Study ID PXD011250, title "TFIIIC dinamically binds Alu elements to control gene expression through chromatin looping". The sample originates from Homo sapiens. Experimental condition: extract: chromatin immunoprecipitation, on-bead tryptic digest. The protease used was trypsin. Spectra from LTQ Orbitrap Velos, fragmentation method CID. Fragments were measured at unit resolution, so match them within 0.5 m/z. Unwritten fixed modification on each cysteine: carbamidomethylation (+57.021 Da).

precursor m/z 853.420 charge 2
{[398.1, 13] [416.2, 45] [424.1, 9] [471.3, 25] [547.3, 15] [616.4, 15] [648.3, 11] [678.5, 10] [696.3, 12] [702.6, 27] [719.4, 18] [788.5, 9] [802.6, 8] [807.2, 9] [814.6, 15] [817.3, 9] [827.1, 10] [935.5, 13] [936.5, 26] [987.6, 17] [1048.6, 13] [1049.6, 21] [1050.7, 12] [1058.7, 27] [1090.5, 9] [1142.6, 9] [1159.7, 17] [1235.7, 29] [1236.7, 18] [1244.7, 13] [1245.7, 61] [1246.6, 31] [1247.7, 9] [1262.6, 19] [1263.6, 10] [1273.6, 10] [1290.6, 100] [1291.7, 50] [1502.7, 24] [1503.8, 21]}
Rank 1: RNSLPQYQATMPDGK
How sure: 0.99
Molecular formula: C72H116N22O24S
Calculated monoisotopic mass: 1704.8254 Da
Explained intensity: 56%
Bonds covered: 7 of 14
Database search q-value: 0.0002
Source protein: Zinc finger MYM-type protein 2 (ZMYM2, Q9UBW7)
Protein positions: 589-603
Taxon: Homo sapiens
Measured neutral mass: 1704.825 Da
Order not fixed by the main ion series: R1-L4, P5-Q6, Y7-Q8, P12-D13, G14-K15
Fragment matches: 416.2 = y4 | 471.3 = b4 | 547.3 = y5 | 648.3 = y6 | 678.5 = b6-H2O | 696.3 = b6 | 719.4 = y7 | 987.6 = b8 | 1058.7 = b9 | 1142.6 = b10-NH3 | 1159.7 = b10 | 1235.7 = y11 | 1236.7 = y11 isotope | 1273.6 = b11-NH3 | 1290.6 = b11 | 1291.7 = b11 isotope | 1502.7 = b13 | 1503.8 = b13 isotope